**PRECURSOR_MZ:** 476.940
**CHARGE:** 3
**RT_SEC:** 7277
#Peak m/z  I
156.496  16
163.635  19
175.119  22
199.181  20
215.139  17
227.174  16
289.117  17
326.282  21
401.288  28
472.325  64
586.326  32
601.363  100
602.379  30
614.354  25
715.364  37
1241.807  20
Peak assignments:
y1 +R: 175.119
y3 +IL: 401.288
y4 +A: 472.325
y5 +E: 601.363
b5: 586.326
b6 +E: 715.364
int. IL-CO: 199.181
int. TL: 215.139
int. IL: 227.174
Putative IDs:
1. KTLQDEIEAILR, probability 0.99
Molecular formula: C62H109N17O21 | Cleavages seen: 6 of 11 | Source protein: Methionine synthase (Mtr, A6H5Y3) | Organism: Mus musculus | Observed mass: 1427.798 Da | Order taken from the database: K1-D5

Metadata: Organism: Mus musculus. Protein digestion was performed with trypsin. Fragmentation was carried out by HCD, with Orbitrap Exploris 480 as the instrument.